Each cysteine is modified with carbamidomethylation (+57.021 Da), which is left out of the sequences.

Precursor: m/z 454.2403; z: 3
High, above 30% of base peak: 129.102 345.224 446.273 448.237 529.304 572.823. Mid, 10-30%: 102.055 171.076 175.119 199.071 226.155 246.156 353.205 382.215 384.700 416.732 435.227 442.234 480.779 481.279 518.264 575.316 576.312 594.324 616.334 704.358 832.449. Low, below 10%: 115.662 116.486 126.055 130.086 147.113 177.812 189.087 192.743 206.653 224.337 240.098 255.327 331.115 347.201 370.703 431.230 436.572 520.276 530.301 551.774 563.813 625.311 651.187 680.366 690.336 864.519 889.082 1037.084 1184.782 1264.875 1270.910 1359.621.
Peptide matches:
* ESSPKKEETVAR - 99%
Mods: none
Formula: C56H97N17O22
Calculated mass: 1359.6994 Da
Error: -0.2 ppm
Explained intensity: 63%
Cleavages seen: 11 of 11
Neutral mass: 1359.699 Da
Residues the ladder does not order: none
Annotated peaks: p-H2O 3+ at 448.24, y9 2+ at 529.30, y4 at 446.27, y3 at 345.22, y10 2+ at 572.82, y7 at 832.45, y2 at 246.16, internal-PK at 226.16, y10 3+ at 382.22, y5 at 575.32, y9 3+ at 353.21, a1 at 102.06, b7-H2O 2+ at 384.70, b2-H2O at 199.07, y6 at 704.36, y8 2+ M+1 at 481.28, y8 2+ at 480.78, y11 2+ at 616.33, y1 at 175.12, y7 2+ at 416.73, y10-H2O 2+ at 563.81, a2 at 189.09

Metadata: Recorded for this sample: run type: standard. Precursor fragmentation: HCD. The peptides are synthetic standards.